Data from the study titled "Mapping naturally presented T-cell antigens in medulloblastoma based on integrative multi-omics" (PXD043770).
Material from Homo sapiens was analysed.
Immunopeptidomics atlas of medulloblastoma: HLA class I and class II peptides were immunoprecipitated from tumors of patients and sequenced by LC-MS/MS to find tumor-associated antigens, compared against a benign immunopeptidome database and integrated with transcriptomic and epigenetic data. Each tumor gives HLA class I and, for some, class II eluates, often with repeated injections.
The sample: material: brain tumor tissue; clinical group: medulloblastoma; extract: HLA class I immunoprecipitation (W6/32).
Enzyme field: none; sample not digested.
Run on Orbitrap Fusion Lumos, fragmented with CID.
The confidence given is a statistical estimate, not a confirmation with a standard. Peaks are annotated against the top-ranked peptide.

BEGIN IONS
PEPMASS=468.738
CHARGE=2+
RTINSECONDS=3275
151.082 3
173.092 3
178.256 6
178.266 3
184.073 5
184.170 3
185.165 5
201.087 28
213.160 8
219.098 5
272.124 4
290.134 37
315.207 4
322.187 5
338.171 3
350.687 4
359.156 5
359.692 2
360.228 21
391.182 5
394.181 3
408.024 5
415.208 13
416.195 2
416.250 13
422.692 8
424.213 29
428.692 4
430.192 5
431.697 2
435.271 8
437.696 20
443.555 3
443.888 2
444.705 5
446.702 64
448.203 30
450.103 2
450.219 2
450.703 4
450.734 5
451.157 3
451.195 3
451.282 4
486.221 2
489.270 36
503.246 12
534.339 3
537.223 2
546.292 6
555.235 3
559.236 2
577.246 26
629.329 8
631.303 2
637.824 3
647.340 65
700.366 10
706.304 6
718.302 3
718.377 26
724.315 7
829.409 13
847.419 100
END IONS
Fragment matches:
mz,ion
219.098,y2 +EA
290.134,y3 +A
391.182,y4 +T
448.203,y5 +G
577.246,y6 +E
724.315,y7 +F
213.160,b2 +LV
360.228,b3 +F
489.270,b4 +E
546.292,b5 +G
647.340,b6 +T
718.377,b7 +A
847.419,b8 +E
201.087,y2-H2O
272.124,y3-H2O
430.192,y5-H2O
559.236,y6-H2O
706.304,y7-H2O
629.329,b6-H2O
700.366,b7-H2O
829.409,b8-H2O
185.165,a2
173.092,internal TA
359.156,internal EGTA
Assignment: LVFEGTAEA
Certainty: 99%
PTMs: none | Formula: C42H65N9O15 | Bond coverage: 7 of 8 | Species: Homo sapiens | Measured neutral mass: 935.461 Da